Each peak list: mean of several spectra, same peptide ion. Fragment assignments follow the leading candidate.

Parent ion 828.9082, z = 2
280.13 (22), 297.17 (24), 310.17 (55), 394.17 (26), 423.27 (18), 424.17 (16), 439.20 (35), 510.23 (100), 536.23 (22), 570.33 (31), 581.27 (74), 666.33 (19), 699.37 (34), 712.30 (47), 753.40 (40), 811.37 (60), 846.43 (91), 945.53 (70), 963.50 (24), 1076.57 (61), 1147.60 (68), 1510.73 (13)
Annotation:
* 310.17 = y2+
* 423.27 = y3+
* 570.33 = y4+
* 699.37 = y5+
* 846.43 = y6+
* 945.53 = y7+
* 1076.57 = y8+
* 1147.60 = y9+
* 439.20 = b4+
* 510.23 = b5+
* 581.27 = b6+
* 712.30 = b7+
* 811.37 = b8+
* 1510.73 = b13+
* 297.17 = a3+
Peptide matches:
* Q(-17.03)NVNAAMVFEFLYK (prob. 0.99)
Mods: cyclisation to pyroglutamate on Q1
Explained intensity: 82%
Backbone bonds with an ion: 10 of 13
Species: Rattus norvegicus
Order taken from the database: Q1-N4

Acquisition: Sample origin: Rattus norvegicus. The method of fragmentation was CID.